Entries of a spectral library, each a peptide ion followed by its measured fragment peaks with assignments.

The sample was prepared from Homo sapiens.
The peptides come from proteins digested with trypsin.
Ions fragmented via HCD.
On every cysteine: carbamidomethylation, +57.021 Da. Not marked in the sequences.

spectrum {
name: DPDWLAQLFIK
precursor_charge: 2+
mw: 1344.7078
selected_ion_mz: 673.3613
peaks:
120.0808[55] immonium F, 125.0708[33], 129.1023[73] y1-H2O, 130.0652[26], 130.0863[99] y1-NH3,
147.1127[186] y1, 159.0916[235] immonium W, 167.0814[44], 185.0920[379] a2, 195.0764[43] b2-H2O,
200.1028[81] int AQ, 213.0868[480] b2, 233.1647[45] int LF-CO, 242.1494[30] int QL, 260.1967[178] y2,
261.1596[70] int LF, 268.0923[57], 272.1753[41] int WL-CO, 274.1183[96] int DW-CO, 284.1024[31],
292.0920[26], 293.0759[83], 300.1710[33] int WL, 302.1132[136] int DW, 310.1028[158] b3-H2O,
313.1866[234] int LAQ, 328.1136[1000] b3, 374.2426[43] int LFI, 389.2177[47] int QLF, 399.1658[162] int PDW,
407.2647[250] y3, 415.1922[57], 426.2705[68] int LAQL, 432.2614[38], 460.2549[116] int AQLF,
468.1853[33], 469.1722[25], 485.2726[33], 486.1960[309] a4, 496.1813[40] b4-H2O,
512.2511[57] int PDWL, 514.1930[264] b4, 520.3488[198] y4, 528.3166[30], 545.3456[53],
556.3140[30], 573.3391[128], 599.2800[44] a5, 615.8488[36] y10(2+), 616.3469[46] y10(2+) 13C,
627.2763[168] b5, 630.3972[29], 631.3822[83] y5-NH3, 648.4075[160] y5, 686.4184[38],
698.3126[62] b6, 719.4442[841] y6, 727.3757[26], 759.4170[26], 826.3687[46] b7,
832.5275[743] y7, 939.4541[47] b8, 1018.6080[286] y8, 1133.6348[182] y9
}
Reliability: firm, 99%

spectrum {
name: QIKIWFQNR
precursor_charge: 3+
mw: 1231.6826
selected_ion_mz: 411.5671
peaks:
120.0806[611] immonium F, 129.0656[36], 129.1019[474], 130.0648[205], 132.0804[57],
158.0915[39] y1-NH3, 159.0911[453] immonium W, 170.0595[89], 175.1183[191] y1, 187.0858[98],
196.1437[194], 197.1275[104], 214.1541[62] a2, 219.1646[65], 224.1383[91] b2-H2O,
232.1113[77], 244.1111[82], 272.1341[117] y2-NH3, 274.1338[33] y4-NH3(2+), 276.1331[39] int FQ,
282.6470[47] y4(2+), 289.1325[38], 289.1607[345] y2, 303.6906[37], 304.2101[30],
312.2037[287], 312.6977[269], 326.2009[86] b5-H2O(2+), 326.6977[62], 352.2331[66] b3-H2O,
353.2163[86] b3-NH3, 363.2278[33], 366.1389[40], 367.1743[67] y5-NH3(2+), 377.7189[38],
382.1819[63], 383.1638[50], 385.7378[174], 399.2089[104] y3-H2O, 399.7359[40] b6-H2O(2+),
399.8870[78], 400.1895[367] y3-NH3, 405.5629[526] parent-H2O(3+), 417.2185[1000] y3, 428.2631[40] int KIW,
438.3055[107], 447.3055[71], 448.2904[142], 465.3157[58] b4-H2O, 466.3005[402] b4-NH3,
483.3273[58] b4, 494.2692[37], 496.2751[74] y7(2+), 529.2495[74], 530.2357[32],
539.2963[93], 547.2613[142] y4-NH3, 564.2869[860] y4, 612.3840[32], 624.3851[102],
652.3795[182] b5-NH3, 733.3370[44] y5-NH3, 750.3645[452] y5, 863.4484[167] y6
}
Reliability: firm, 99%

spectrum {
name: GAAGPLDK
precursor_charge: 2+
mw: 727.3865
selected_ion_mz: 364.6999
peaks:
101.0715[1000] a2, 102.0555[90], 110.0717[386], 112.0873[56], 115.0870[127] int AA-CO,
120.0811[232], 127.0869[144] int GP-CO, 129.0661[904] b2, 129.1025[434] y1-H2O, 130.0865[316] y1-NH3,
136.0759[473], 141.0659[53], 143.0817[92] int AA, 143.1180[81], 147.1130[426] y1,
155.0817[372] int GP, 157.1337[88], 158.0925[103], 171.1493[141], 173.1286[59],
175.1192[298], 183.1494[146], 185.1288[63], 185.1650[103], 200.1032[103] b3,
201.1238[53], 204.1347[81], 223.1557[218], 226.1175[272] int AGP, 236.6421[324] y4(2+),
244.1294[66] y2-H2O, 244.1657[95], 251.1504[151], 262.1400[609] y2, 265.1527[57] y5(2+),
268.1671[56] int GPL, 272.1725[62], 281.9123[138], 283.1584[122], 303.1760[54],
311.2081[124], 322.9149[486], 326.1714[199] int PLD, 355.6981[55] parent-H2O(2+), 375.2245[108] y3,
383.1924[141] int GPLD, 385.2190[74], 399.2360[96], 430.2271[56], 430.2824[66],
454.2225[81], 463.2079[108], 468.2557[91], 472.2774[414] y4, 511.2880[56] y5-H2O,
514.2619[99], 517.2627[88], 528.2766[76], 529.2983[645] y5, 565.3108[64],
588.3481[54], 600.3358[853] y6, 616.3422[59], 630.3237[74]
}
Reliability: firm, 99%

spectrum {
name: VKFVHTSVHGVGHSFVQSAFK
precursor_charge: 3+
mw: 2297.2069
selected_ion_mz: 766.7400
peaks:
101.0714[76] immonium Q, 102.0556[51], 110.0716[416] immonium H, 115.0868[63], 120.0810[290] immonium F,
126.0550[25], 129.0659[49], 129.1024[1000] y1-H2O, 130.0862[132] y1-NH3, 136.0758[158],
141.1021[44], 147.1126[169] y1, 155.0816[49], 159.1134[46], 167.0930[25],
175.1193[141], 183.1496[49], 185.1284[26], 187.1441[68], 195.0876[66],
200.1396[25], 201.1232[46], 219.1492[25], 226.1187[61], 226.1555[41],
228.1345[63], 228.1712[73] b2, 231.1243[56], 237.1339[27], 239.1142[51],
240.1343[43], 244.1654[62], 294.1837[96] y2, 301.1143[27], 304.1645[83],
343.1603[44], 365.2199[50] y3, 375.2381[90] b3, 403.2325[70], 452.2500[47] y4,
487.2499[46], 537.7830[49], 602.2878[51], 609.3058[55], 637.3013[57],
664.3308[38], 679.3712[50] y6, 687.8375[25], 700.8517[53] y13(2+), 701.3510[61] y13(2+) 13C,
748.3895[37], 757.3689[92], 844.4166[26] y16(2+), 845.4197[50], 876.4401[45],
913.4731[131] y8, 951.4736[56], 973.4924[56], 974.4833[54], 1003.3531[25],
1004.3640[65], 1061.5067[25], 1107.5458[67] y10, 1263.6381[25] y12
}
Reliability: firm, 99%

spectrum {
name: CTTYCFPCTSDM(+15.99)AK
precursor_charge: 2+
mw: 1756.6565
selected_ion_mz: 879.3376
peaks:
100.7435[60], 110.0725[78], 120.0812[285] immonium F, 120.3467[59], 129.1021[230] y1-H2O,
130.0863[89] y1-NH3, 133.0431[697] a1, 136.0759[523] immonium Y, 147.1128[132] y1, 171.0768[326],
175.1192[142], 178.0529[309], 185.0923[83], 210.0248[108], 214.6464[58],
216.7918[75], 218.1489[89] y2, 226.1178[80], 227.1022[82], 234.0906[414] a2,
237.9293[70], 244.0750[389] b2-H2O, 262.0864[596] b2, 280.1115[88], 301.1870[81] y3-CH4SO,
324.0995[101] int YC, 327.1110[304], 334.1398[85], 345.1227[872] b3-H2O, 360.1400[126],
363.1326[408] b3, 365.1853[114] y3, 423.1799[72], 439.8027[69], 466.0394[62],
480.2010[71], 495.2505[85], 498.7351[56], 508.1855[100] b4-H2O, 526.1921[61] b4,
561.1925[82] int PCTSD, 668.2931[72] y6, 709.3372[264], 861.3754[828] y8-CH4SO, 925.3770[1000] y8,
1008.4361[285], 1009.4565[73], 1072.4359[406] y9, 1168.4668[257] y10-CH4SO, 1232.4646[206] y10,
1233.4877[72], 1311.6583[111], 1395.5289[80] y11
}
Reliability: firm, 99%

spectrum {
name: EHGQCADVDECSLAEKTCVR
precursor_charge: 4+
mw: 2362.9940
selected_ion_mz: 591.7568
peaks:
101.0715[62] immonium Q, 102.0554[122] a1, 110.0715[329] immonium H, 116.0167[169], 120.0809[194],
129.0659[95], 129.1023[1000], 130.0865[85], 133.0430[305] immonium C(cam), 136.0755[177],
143.1180[67], 147.1127[94], 157.0968[83], 161.0922[67], 169.0969[113],
171.0763[70], 173.1285[102] int SL-CO, 175.1188[306] y1, 187.0716[78] int AD, 187.1075[232] int DV-CO,
189.0866[66], 199.1801[69], 201.1236[87] int SL, 215.1022[120] int DV, 217.0821[117] int DE-CO,
221.1032[93], 240.1346[143] int EK-H2O, 245.0766[192] int DE, 249.0980[206] b2-H2O, 258.1440[65] int EK,
267.1088[161] b2, 285.0088[82], 306.1180[73] b3-H2O, 323.1437[80] int HGQ, 347.1010[72] int CAD,
355.0700[151], 383.1158[71], 401.1277[64], 405.1059[66] int DEC, 432.2269[85] y7(2+),
434.1683[134], 434.2198[67] y3, 452.1862[135] b4, 469.2157[80], 488.7642[94] y8(2+),
521.2104[89], 532.2820[90] y9(2+), 535.2650[300] y4, 594.2103[81] b5-H2O, 612.2110[141],
612.3021[116] y10(2+), 663.3596[296] y5, 667.8141[91] y11-H2O(2+), 676.8181[120] y11(2+), 683.2537[81] b6,
734.3309[244] y12(2+), 774.4004[84], 780.2681[186] b7-H2O, 781.2614[75] b7-NH3, 792.4021[379] y6,
798.2822[212] b7, 863.4394[562] y7, 976.5249[178] y8, 1063.5546[229] y9
}
Reliability: firm, 99%